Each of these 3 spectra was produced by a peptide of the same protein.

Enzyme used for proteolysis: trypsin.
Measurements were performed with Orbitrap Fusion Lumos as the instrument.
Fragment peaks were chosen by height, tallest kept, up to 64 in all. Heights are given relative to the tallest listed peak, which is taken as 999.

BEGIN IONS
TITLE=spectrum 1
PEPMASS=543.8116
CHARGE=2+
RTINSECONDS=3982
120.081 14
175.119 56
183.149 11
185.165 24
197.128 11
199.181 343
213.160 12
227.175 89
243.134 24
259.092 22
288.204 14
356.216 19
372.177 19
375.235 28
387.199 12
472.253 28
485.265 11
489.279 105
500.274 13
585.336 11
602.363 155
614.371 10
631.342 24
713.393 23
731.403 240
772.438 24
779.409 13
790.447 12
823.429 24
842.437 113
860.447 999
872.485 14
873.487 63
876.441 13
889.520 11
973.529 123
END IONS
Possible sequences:
1. LIEEINSLR (prob. 0.99)
Peaks accounted for: 860.45 y7, 199.18 a2, 731.40 y6, 602.36 y5, 973.53 y8, 842.44 y7-18, 489.28 y4, 227.18 b2, 175.12 y1, 472.25 y4-17, 375.24 y3, 243.13 internal-IE, 713.39 y6-18, 259.09 internal-EE, 372.18 internal-IEE, 356.22 b3, 288.20 y2, 485.27 b4, 585.34 y5-17

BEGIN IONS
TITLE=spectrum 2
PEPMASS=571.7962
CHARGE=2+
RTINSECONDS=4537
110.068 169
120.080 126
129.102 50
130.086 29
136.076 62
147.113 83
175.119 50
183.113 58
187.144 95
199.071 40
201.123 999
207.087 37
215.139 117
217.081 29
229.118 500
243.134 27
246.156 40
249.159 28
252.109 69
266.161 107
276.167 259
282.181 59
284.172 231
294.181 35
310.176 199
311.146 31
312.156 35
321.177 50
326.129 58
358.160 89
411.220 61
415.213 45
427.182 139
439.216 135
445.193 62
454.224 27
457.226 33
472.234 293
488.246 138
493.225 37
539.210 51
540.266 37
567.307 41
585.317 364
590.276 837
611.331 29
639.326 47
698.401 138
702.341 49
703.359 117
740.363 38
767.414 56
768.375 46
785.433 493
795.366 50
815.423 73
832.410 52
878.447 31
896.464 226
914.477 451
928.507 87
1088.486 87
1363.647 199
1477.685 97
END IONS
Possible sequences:
1. DLESIIGMHK (prob. 0.99)
Peaks accounted for: 201.12 a2, 229.12 b2, 785.43 y7, 914.48 y8, 585.32 y5, 472.23 y4, 284.17 y2, 896.46 y8-18, 427.18 b4-18, 698.40 y6, 266.16 y2-18, 358.16 b3, 147.11 y1, 445.19 b4, 326.13 internal-GMH, 129.10 y1-18, 415.21 y3, 199.07 internal-ES-18, 540.27 b5-18, 217.08 internal-ES, 130.09 y1-17, 243.13 internal-LE, 454.22 y4-18
Probably mixed in: TLLLVDPDTR [z=2] - 175.12 y1, 215.14 b2, 276.17 y2, 488.25 y4, 702.34 y6, 815.42 y7, 928.51 y8

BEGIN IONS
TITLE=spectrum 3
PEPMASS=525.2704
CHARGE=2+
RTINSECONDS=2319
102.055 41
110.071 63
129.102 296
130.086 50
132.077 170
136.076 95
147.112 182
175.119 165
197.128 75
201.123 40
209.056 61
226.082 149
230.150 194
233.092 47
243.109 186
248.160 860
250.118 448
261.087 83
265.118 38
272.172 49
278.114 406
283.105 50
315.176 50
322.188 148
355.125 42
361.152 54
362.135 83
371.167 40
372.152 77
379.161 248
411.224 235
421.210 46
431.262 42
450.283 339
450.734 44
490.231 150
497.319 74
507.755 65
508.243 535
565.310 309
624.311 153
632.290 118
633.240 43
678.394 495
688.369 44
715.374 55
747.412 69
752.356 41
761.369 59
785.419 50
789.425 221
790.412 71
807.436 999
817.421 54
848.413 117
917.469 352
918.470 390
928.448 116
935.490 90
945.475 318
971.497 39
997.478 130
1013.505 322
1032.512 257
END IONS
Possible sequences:
1. NQELDKFR (prob. 0.99)
Peaks accounted for: 807.44 y6, 678.39 y5, 918.47 y7-17, 450.28 y3, 565.31 y4, 789.43 y6-18, 243.11 b2, 175.12 y1, 226.08 b2-17, 322.19 y2, 935.49 y7, 372.15 b3, 790.41 y6-17, 355.13 b3-17, 102.06 immonium E

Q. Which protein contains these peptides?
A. Uncharacterized protein (g.23177, A0A1B6F2U8, Cuerna arida).

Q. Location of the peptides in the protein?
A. NQELDKFR (271-278), LIEEINSLR (444-452), DLESIIGMHK (464-473).

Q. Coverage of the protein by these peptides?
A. They cover 27 of 549 residues (5%).